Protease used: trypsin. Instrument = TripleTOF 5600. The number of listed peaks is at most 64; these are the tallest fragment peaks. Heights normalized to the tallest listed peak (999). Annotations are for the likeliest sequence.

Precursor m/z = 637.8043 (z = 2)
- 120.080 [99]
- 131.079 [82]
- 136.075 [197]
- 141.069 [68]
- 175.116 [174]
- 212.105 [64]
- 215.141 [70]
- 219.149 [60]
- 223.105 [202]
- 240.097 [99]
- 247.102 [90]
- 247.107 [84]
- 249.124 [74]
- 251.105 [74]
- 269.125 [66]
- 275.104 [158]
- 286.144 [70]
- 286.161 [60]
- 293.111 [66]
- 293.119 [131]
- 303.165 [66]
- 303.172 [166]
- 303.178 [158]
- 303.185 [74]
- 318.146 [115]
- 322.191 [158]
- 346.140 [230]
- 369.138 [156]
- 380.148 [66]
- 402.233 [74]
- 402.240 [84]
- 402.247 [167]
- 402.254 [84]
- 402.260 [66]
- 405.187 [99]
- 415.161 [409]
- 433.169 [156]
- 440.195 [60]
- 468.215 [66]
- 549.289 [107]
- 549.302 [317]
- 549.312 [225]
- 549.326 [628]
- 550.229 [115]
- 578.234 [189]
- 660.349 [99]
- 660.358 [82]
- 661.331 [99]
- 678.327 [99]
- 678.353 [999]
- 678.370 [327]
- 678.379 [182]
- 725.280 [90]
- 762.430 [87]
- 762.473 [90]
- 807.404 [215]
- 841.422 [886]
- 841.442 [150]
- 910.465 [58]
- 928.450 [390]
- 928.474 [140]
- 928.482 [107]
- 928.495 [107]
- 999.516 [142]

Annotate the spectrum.
175.116 -> y1, 322.191 -> y2, 678.353 -> y5, 807.404 -> y6, 240.097 -> b2, 369.138 -> b3, 468.215 -> b4, 660.349 -> y5-H2O, 661.331 -> y5-NH3, 212.105 -> a2, 120.080 -> F immonium

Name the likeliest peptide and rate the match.
(-17.03)-QQEVEQLDFR
ID confidence: near certain, 99%

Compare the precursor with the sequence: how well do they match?
m/z (calc) = 637.8042; error = +0.1 ppm.

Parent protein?
Myosin light chain kinase, smooth muscle (MYLK, Q15746), residues 889 to 898.